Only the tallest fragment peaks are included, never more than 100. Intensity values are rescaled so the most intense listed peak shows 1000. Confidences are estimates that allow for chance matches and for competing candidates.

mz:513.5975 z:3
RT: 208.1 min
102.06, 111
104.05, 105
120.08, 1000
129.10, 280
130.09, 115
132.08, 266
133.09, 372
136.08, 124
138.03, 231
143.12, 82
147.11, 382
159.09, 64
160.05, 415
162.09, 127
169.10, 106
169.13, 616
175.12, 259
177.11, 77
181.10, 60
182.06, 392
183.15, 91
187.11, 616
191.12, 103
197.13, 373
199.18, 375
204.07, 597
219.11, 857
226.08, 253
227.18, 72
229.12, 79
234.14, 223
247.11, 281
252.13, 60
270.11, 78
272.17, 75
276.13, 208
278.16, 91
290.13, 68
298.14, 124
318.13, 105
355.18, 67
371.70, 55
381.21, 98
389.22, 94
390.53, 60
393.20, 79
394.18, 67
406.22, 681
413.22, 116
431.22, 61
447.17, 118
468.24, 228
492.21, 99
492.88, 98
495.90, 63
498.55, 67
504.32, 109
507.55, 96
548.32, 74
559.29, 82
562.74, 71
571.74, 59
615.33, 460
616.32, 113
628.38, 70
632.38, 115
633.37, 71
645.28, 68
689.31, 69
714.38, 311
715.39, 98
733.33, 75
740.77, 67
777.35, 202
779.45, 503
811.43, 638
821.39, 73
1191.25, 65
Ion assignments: {"147.11": "y1", "234.14": "y2", "381.21": "y3", "468.24": "y4", "714.38": "y6", "811.43": "y7", "406.22": "y7^2+", "318.13": "b2", "447.17": "b3", "129.10": "y1-18", "130.09": "y1-17", "290.13": "a2", "298.14": "internal EPA", "431.22": "internal PVFS", "102.06": "immonium E", "104.05": "immonium M", "120.08": "immonium F", "159.09": "immonium W"}
Suggested sequence: WMEPAIPVFSFSK
P(correct): 0.99
Formula: C75H107N15O18S | Calculated mass: 1537.7639 Da | Share of listed intensity explained: 31% | Bond coverage: 8 of 12 | Source protein: Protein O-glucosyltransferase 1 (POGLUT1, Q8NBL1) | Location: 140-152 | Species: Homo sapiens | Residues the ladder does not order: W1-M2, P4-I6, V8-F9

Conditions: This sample is of Homo sapiens origin. Recorded for this sample: material: colorectal tissue, microdissected cells (FFPE); clinical group: normal mucosa. enzyme=trypsin. MS/MS fragmentation: HCD.